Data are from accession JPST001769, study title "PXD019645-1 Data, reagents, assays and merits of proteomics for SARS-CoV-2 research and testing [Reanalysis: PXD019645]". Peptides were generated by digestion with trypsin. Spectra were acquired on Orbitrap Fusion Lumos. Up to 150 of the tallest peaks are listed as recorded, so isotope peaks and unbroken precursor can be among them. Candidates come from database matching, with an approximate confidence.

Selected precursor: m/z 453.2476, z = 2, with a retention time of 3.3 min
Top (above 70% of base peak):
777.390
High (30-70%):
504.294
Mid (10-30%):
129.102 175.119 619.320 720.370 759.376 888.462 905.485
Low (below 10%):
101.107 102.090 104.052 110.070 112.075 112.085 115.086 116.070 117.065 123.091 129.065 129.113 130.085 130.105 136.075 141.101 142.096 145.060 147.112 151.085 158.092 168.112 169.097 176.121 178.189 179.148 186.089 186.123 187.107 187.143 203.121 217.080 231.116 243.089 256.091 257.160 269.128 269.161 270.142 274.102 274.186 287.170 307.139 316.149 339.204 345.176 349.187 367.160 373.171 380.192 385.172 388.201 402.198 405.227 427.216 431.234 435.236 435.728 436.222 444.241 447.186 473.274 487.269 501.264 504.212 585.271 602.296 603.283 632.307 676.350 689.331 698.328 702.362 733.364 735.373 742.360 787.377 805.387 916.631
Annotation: 175.119: y1 +R, 274.186: y2 +V, 405.227: y3 +M, 504.294: y4 +V, 619.320: y5 +D, 720.370: y6 +T, 777.390: y7 +G, 186.123: b2 +KG, 287.170: b3 +T, 402.198: b4 +D, 501.264: b5 +V, 632.307: b6 +M, 158.092: y1-NH3, 257.160: y2-NH3, 388.201: y3-NH3, 487.269: y4-NH3, 602.296: y5-NH3, 702.362: y6-H2O, 759.376: y7-H2O, 380.192: y7-H2O(2+), 168.112: b2-H2O, 169.097: b2-NH3, 269.161: b3-H2O, 270.142: b3-NH3, 385.172: b4-NH3, 101.107: a1, 473.274: a5, 444.241: parent-H2O(2+), 905.485: parent, 203.121: VM-CO internal, 217.080: TD internal, 231.116: VM internal, 256.091: GTD-H2O internal, 274.102: GTD internal, 316.149: TDV internal, 373.171: GTDV internal, 447.186: TDVM internal, 104.052: imm M, 112.085: imm R-NH3, 129.113: imm R, 176.121: y1 isotope
Matches:
#1 KGTDVMVR | very high
Molecular formula: C37H68N12O12S; Calculated mass: 904.4800 Da; Bond coverage: 7 of 7; Measured neutral mass: 904.481 Da; Residues whose order the peaks leave open: none